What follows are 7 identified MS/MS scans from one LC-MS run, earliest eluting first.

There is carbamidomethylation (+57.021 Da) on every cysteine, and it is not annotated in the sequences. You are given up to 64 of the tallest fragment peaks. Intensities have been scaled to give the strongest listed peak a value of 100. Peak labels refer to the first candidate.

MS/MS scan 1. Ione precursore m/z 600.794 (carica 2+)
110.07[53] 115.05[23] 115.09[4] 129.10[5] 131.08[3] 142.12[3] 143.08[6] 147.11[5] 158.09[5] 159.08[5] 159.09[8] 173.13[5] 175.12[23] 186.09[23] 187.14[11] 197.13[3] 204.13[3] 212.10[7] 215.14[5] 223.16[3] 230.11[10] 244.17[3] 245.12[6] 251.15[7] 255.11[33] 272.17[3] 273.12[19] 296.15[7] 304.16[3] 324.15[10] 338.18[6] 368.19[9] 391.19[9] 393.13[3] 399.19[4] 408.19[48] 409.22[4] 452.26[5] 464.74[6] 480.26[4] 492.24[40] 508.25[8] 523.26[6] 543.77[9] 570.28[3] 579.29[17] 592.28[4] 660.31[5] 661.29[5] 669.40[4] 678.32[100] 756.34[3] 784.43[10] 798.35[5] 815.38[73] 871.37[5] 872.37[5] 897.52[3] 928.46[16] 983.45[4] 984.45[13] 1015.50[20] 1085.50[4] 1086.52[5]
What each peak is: 110.07 is immonium H; 115.05 is b1; 131.08 is internal AS-CO; 158.09 is a2; 159.08 is internal AS; 159.09 is immonium W; 175.12 is y1; 186.09 is b2; 223.16 is internal LH-CO; 245.12 is a3; 251.15 is internal LH; 255.11 is b3-H2O; 273.12 is b3; 296.15 is internal HW-CO; 304.16 is y2; 324.15 is internal HW; 338.18 is internal SLH; 368.19 is b4-H2O; 391.19 is y3; 399.19 is y6-H2O(2+); 408.19 is y6(2+); 409.22 is internal ASLH; 464.74 is y7(2+); 492.24 is y4; 508.25 is y8(2+); 523.26 is b5; 543.77 is y9(2+); 592.28 is precursor-NH3(2+); 660.31 is y5-H2O; 661.29 is y5-NH3; 678.32 is y5; 798.35 is y6-NH3; 815.38 is y6; 928.46 is y7; 1015.50 is y8
Peptide: [Carbamyl]-AASLHWTSER (0.99)

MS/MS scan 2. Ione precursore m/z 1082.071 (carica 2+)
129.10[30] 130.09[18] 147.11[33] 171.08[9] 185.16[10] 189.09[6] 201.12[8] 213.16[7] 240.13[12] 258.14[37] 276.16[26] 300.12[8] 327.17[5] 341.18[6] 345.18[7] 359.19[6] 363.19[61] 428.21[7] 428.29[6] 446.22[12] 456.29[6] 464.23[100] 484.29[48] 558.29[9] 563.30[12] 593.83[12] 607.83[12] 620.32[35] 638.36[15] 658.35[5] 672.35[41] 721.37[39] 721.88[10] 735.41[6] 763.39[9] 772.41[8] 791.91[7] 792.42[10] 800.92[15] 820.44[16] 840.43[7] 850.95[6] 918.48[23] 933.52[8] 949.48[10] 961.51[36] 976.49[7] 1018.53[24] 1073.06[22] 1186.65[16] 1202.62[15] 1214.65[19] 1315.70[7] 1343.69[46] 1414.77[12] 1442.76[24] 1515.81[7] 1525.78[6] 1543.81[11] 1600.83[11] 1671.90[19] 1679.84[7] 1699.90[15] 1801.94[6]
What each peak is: 129.10 is y1-H2O; 130.09 is y1-NH3; 147.11 is y1; 171.08 is internal TS-H2O; 185.16 is a2; 189.09 is internal TS; 201.12 is internal VT; 213.16 is b2; 258.14 is y2-H2O; 276.16 is y2; 345.18 is y3-H2O; 359.19 is internal TGVT; 363.19 is y3; 446.22 is y4-H2O; 456.29 is a4; 464.23 is y4; 484.29 is b4; 558.29 is b11(2+); 563.30 is y5; 607.83 is b12(2+); 620.32 is y6; 638.36 is b6; 672.35 is b13(2+); 721.37 is y7; 721.88 is b14(2+); 735.41 is b7; 763.39 is y15(2+); 772.41 is b15(2+); 800.92 is b16(2+); 820.44 is y8; 840.43 is y17(2+); 918.48 is y18(2+); 933.52 is a9; 949.48 is y9; 961.51 is b9; 1018.53 is b10; 1073.06 is precursor-H2O(2+); 1186.65 is a12; 1202.62 is y12; 1214.65 is b12; 1315.70 is a13; 1343.69 is b13; 1414.77 is a14; 1442.76 is b14; 1515.81 is a15; 1525.78 is y15; 1543.81 is b15; 1600.83 is b16; 1671.90 is a17; 1679.84 is y17; 1699.90 is b17
Peptide: VLDRPGPPEGPVQ[Deamidated]VTGVTSEK (0.99)

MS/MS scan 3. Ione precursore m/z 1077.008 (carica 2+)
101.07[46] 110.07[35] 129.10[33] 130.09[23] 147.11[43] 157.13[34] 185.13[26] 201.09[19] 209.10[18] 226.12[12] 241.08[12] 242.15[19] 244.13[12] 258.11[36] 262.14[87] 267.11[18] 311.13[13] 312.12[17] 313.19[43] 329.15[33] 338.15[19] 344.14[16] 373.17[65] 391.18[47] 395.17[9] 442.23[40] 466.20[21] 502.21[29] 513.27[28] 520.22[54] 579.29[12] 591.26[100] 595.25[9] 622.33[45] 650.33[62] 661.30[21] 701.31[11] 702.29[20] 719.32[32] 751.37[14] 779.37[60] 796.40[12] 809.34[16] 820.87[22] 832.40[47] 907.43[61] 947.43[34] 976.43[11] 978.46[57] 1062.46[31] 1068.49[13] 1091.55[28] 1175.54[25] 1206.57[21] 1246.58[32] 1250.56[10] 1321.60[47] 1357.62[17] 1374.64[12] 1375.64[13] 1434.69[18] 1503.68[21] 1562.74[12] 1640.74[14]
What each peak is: 101.07 is immonium Q; 110.07 is immonium H; 129.10 is y1-H2O; 130.09 is y1-NH3; 147.11 is y1; 157.13 is a2; 185.13 is b2; 201.09 is internal EA; 209.10 is internal AH; 242.15 is internal LQ; 244.13 is y2-H2O; 258.11 is internal QE; 262.14 is y2; 267.11 is internal HQ[Deamidated]; 311.13 is internal QEA-H2O; 313.19 is b3; 329.15 is internal QEA; 338.15 is internal EAH; 344.14 is internal LDD; 373.17 is y3-H2O; 391.18 is y3; 395.17 is internal HQ[Deamidated]Q; 442.23 is b4; 466.20 is internal QEAH; 502.21 is y4-H2O; 513.27 is b5; 520.22 is y4; 591.26 is y5; 622.33 is a6; 650.33 is b6; 661.30 is b12(2+); 701.31 is y6-H2O; 702.29 is y6-NH3; 719.32 is y6; 751.37 is a7; 779.37 is b7; 820.87 is y14(2+); 832.40 is y7; 907.43 is b8; 947.43 is y8; 976.43 is y17-NH3(2+); 978.46 is b9; 1062.46 is y9; 1068.49 is precursor-NH3(2+); 1091.55 is b10; 1175.54 is y10; 1206.57 is b11; 1246.58 is y11; 1321.60 is b12; 1357.62 is y12-NH3; 1374.64 is y12; 1375.64 is y12 isotope; 1434.69 is b13; 1503.68 is y13; 1562.74 is b14; 1640.74 is y14
Peptide: ALQEAHQ[Deamidated]QALDDLQAEEDK (0.99)

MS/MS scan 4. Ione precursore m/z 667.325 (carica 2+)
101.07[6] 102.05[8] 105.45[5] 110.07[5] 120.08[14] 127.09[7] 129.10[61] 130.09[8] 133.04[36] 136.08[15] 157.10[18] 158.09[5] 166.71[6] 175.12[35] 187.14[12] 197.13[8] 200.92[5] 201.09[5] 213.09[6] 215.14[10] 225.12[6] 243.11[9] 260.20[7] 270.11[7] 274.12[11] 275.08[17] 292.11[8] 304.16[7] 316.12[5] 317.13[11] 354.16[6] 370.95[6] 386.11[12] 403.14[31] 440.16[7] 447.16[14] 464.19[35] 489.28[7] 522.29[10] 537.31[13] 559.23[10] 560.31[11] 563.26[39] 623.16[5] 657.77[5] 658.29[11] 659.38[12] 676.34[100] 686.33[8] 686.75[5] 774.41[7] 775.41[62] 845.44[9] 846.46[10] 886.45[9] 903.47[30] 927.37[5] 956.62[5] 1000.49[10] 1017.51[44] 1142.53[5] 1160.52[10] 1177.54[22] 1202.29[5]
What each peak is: 101.07 is immonium Q; 102.05 is immonium E; 129.10 is a1; 133.04 is immonium C(cam); 157.10 is b1; 158.09 is y1-NH3; 175.12 is y1; 243.11 is internal NQ; 275.08 is internal CN; 304.16 is y2; 317.13 is b2; 403.14 is internal CNQ; 447.16 is y3-NH3; 464.19 is y3; 559.23 is b4; 563.26 is y4; 658.29 is b5; 676.34 is y5; 775.41 is y6; 903.47 is y7; 1000.49 is y8-NH3; 1017.51 is y8; 1160.52 is y9-NH3; 1177.54 is y9
Peptide: [Carbamyl]-ICNQVLVCER (0.99)

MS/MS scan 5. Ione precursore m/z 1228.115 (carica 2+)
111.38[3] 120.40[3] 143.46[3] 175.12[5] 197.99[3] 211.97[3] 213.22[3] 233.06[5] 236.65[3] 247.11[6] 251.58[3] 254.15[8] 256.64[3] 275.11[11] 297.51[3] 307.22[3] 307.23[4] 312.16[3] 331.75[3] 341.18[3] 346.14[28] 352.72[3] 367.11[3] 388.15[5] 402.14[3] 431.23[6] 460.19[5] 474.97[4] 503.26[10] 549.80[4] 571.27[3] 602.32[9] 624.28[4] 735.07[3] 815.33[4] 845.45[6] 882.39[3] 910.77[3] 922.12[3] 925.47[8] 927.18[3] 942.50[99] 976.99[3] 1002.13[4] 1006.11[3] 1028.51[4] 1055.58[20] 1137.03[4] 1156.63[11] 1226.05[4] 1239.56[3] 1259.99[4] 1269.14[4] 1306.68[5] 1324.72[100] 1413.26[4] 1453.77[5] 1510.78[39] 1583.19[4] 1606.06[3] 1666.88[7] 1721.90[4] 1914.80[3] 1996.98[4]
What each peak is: 175.12 is y1; 341.18 is internal PGSV; 460.19 is internal CAIN[Deamidated]; 503.26 is y4; 602.32 is y5; 845.45 is y8; 925.47 is y9-NH3; 942.50 is y9; 1055.58 is y10; 1156.63 is y11; 1324.72 is y13; 1453.77 is y14; 1510.78 is y15; 1666.88 is y17
Peptide: ICAIN[Deamidated]SEGVGEPATLPGSVVAQER (0.85); ICAINSEGVGEPATLPGSVVAQER picked at isotope +1 (0.05)
The extra dalton could be deamidation or an isotope peak.

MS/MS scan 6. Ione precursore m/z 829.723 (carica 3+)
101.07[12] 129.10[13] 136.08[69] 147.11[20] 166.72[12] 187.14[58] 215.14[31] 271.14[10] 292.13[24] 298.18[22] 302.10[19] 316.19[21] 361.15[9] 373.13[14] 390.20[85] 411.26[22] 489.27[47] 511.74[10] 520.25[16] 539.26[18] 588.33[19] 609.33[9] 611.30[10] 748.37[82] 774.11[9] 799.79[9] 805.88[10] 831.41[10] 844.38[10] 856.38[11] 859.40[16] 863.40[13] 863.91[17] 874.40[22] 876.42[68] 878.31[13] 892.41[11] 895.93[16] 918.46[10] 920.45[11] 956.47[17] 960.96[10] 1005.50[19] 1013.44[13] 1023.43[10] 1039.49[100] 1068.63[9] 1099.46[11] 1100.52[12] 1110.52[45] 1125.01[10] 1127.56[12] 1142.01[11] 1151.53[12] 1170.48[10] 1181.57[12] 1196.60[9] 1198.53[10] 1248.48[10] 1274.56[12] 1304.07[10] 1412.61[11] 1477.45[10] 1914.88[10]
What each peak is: 101.07 is immonium Q; 129.10 is y1-H2O; 136.08 is immonium Y; 147.11 is y1; 187.14 is a2; 215.14 is b2; 292.13 is internal YQ; 298.18 is b3-H2O; 302.10 is internal ADD; 316.19 is b3; 373.13 is internal ADDA; 390.20 is y4; 411.26 is b4-H2O; 489.27 is y5; 511.74 is y9-NH3(2+); 520.25 is y9(2+); 588.33 is y6; 748.37 is y7; 859.40 is y8-NH3; 874.40 is b8-H2O; 876.42 is y8; 892.41 is b8; 1039.49 is y9; 1110.52 is y10; 1181.57 is y11
Peptide: TLTISQ[Deamidated]CSLADDAAYQCVVGGEK (0.98)

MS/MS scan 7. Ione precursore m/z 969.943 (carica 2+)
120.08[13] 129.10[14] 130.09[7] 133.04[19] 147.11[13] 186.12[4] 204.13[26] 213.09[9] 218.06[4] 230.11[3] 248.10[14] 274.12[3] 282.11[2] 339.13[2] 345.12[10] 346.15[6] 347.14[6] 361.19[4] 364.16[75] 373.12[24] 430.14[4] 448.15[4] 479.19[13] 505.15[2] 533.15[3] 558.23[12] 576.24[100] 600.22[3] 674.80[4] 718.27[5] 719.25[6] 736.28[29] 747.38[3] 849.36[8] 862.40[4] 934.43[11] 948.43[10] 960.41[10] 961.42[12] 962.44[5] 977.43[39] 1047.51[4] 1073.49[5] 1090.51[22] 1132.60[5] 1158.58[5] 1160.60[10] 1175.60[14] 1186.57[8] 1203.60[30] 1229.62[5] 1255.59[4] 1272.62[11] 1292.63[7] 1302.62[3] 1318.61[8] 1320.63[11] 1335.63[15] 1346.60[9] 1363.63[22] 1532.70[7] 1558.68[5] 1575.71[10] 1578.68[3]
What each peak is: 120.08 is immonium F; 129.10 is y1-H2O; 130.09 is y1-NH3; 133.04 is immonium C(cam); 147.11 is y1; 186.12 is y2-H2O; 204.13 is y2; 213.09 is internal PD; 218.06 is internal CG; 248.10 is b2; 274.12 is internal LC; 346.15 is y3-H2O; 347.14 is y3-NH3; 361.19 is b3; 364.16 is y3; 373.12 is internal CPD; 430.14 is internal PDCG; 479.19 is y4; 533.15 is internal CPDC; 558.23 is y5-H2O; 576.24 is y5; 674.80 is y11(2+); 718.27 is y6-H2O; 719.25 is y6-NH3; 736.28 is y6; 747.38 is b6; 849.36 is y7; 862.40 is b7; 960.41 is b8-NH3; 961.42 is precursor-NH3(2+); 962.44 is y8; 977.43 is b8; 1073.49 is b9-NH3; 1090.51 is b9; 1175.60 is a10; 1186.57 is b10-NH3; 1203.60 is b10; 1335.63 is a11; 1346.60 is b11-NH3; 1363.63 is b11; 1558.68 is b13-NH3; 1575.71 is b13; 1578.68 is y13
Peptide: [Carbamyl]-GFLTERDDILCPDCGK (0.99)

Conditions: Taxon: Homo sapiens. The proteins underwent trypsin digestion. Ions fragmented via HCD.